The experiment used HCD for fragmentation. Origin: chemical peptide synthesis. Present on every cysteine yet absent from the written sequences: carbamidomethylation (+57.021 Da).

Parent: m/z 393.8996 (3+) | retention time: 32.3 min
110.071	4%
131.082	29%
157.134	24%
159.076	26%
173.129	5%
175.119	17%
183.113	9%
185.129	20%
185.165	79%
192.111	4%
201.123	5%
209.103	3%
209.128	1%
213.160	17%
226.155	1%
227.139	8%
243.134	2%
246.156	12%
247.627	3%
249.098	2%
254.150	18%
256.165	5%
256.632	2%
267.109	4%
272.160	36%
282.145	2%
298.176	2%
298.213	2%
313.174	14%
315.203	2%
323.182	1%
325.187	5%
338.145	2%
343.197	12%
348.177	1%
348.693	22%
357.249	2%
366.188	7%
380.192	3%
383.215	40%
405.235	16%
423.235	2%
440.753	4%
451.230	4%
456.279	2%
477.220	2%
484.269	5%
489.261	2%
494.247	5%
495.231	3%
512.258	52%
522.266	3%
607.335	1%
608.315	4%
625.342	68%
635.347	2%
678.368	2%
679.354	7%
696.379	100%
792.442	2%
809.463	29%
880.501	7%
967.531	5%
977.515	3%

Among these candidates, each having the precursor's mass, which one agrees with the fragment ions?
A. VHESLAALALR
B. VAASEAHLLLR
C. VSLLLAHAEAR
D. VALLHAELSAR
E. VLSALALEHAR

Option E. b and y ions matched: 1 for A, 1 for B, 4 for C, 2 for D and 17 for E.

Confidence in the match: 99%
Peak identities:
  110.071 immonium H
  131.082 internal-SA-CO
  157.134 internal-AL-CO
  159.076 internal-SA
  173.129 internal-LS-CO
  175.119 y1
  183.113 internal-LS-H2O
  185.129 internal-AL
  185.165 a2
  192.111 y3++
  201.123 internal-LS
  209.103 internal-HA
  213.160 b2
  243.134 internal-LE
  246.156 y2
  247.627 y4-H2O++
  249.098 internal-EH-H2O
  254.150 internal-LSA-H2O
  256.165 internal-ALA
  256.632 y4++
  267.109 internal-EH
  272.160 internal-LSA
  298.213 internal-LAL
  313.174 y5++
  323.182 y9+++
  338.145 internal-EHA
  343.197 internal-SALA
  348.693 y6++
  366.188 y3-NH3
  380.192 internal-LEH
  383.215 y3
  405.235 y7++
  440.753 y8++
  451.230 internal-ALEH
  484.269 y9++
  494.247 y4-H2O
  495.231 y4-NH3
  512.258 y4
  607.335 y5-H2O
  608.315 y5-NH3
  625.342 y5
  678.368 y6-H2O
  679.354 y6-NH3
  696.379 y6
  792.442 y7-NH3
  809.463 y7
  880.501 y8
  967.531 y9